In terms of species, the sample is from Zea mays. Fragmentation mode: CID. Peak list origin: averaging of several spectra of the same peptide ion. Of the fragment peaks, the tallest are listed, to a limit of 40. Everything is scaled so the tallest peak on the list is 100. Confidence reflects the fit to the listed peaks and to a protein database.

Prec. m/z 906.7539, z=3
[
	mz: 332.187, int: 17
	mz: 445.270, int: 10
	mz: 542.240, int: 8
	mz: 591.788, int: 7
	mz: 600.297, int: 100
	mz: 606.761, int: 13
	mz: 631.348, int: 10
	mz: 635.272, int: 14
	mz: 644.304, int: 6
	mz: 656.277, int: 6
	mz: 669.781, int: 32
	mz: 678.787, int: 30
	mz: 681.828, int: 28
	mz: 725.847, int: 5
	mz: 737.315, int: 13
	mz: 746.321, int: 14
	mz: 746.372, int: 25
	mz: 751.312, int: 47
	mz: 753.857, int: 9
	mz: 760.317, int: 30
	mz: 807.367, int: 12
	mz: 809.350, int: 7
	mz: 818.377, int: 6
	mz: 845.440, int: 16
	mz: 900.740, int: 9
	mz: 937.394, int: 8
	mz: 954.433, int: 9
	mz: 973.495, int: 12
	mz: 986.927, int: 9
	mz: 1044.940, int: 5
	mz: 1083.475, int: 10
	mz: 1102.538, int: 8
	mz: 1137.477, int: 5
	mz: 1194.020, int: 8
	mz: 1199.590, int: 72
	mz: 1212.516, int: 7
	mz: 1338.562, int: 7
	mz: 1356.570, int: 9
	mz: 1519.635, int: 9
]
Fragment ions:
mz,ion
332.19,y3
445.27,y4
631.35,y5
746.37,y6
845.44,y7
973.50,y8
1102.54,y9
1199.59,y10
600.30,y10^2
681.83,y11^2
753.86,y13^2
818.38,y14^2
644.30,b6
807.37,b7
954.43,b8
1083.48,b9
542.24,b9^2
1212.52,b10
606.76,b10^2
635.27,b11^2
1356.57,b12
678.79,b12^2
1519.64,b13
760.32,b13^2
937.39,b16^2
986.93,b17^2
1137.48,b19^2
1194.02,b20^2
591.79,y10-NH3^2
1338.56,b12-H2O
669.78,b12-H2O^2
751.31,b13-H2O^2
900.74,precursor-H2O^3
Suggested sequence: GGRPEFYFEEGSYPEQVDWIGQK
Est. probability: 99%
Not ruled out: none
Chemical formula: C125H172N30O39 | Monoisotopic mass: 2717.2398 Da | Explained intensity: 92% | Order not shown by the fragments: G1-F6, G21-K23